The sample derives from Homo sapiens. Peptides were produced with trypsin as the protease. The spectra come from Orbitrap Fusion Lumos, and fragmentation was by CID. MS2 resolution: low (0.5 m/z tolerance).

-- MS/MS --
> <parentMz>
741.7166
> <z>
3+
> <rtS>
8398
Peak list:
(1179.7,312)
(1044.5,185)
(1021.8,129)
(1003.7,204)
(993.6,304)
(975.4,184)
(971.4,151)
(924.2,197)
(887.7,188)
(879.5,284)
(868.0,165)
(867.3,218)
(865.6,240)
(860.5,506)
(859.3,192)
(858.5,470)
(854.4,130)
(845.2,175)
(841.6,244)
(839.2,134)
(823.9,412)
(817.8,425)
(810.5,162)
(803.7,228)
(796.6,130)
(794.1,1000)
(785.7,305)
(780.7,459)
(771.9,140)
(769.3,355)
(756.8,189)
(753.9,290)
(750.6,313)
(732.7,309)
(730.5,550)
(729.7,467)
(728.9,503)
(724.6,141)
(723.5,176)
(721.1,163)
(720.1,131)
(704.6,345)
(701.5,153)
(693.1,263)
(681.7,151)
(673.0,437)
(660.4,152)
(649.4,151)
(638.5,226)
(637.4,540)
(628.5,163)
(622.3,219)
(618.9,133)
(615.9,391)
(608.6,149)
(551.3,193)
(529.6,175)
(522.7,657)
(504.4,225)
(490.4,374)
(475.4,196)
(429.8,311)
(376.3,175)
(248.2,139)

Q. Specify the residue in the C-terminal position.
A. That is lysine (K).

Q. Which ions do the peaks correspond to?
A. y1 = 376.3, y2 = 490.4, y3 = 637.4, y4 = 750.6, y5 = 879.5, y6 = 993.6, y7 = 1179.7, b5 = 858.5, b5 2+ = 429.8, b6 = 1044.5, b6 2+ = 522.7, b7 2+ = 615.9, b8 2+ = 673.0, b10 2+ = 794.1, b11 2+ = 867.3, y3 isotope = 638.5, b5 isotope = 859.3

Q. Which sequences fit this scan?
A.
- [TMT6plex]-EFTNHWWNELFNK[TMT6plex] (99%)

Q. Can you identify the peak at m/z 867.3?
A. m/z 867.3 represents b11 2+, namely the first 11 residues (EFTNHWWNELF), charge 2+.

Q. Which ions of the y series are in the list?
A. y1, y2, y3, y4, y5, y6 and y7.

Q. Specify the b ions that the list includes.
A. b5, b6, b7, b8, b10 and b11.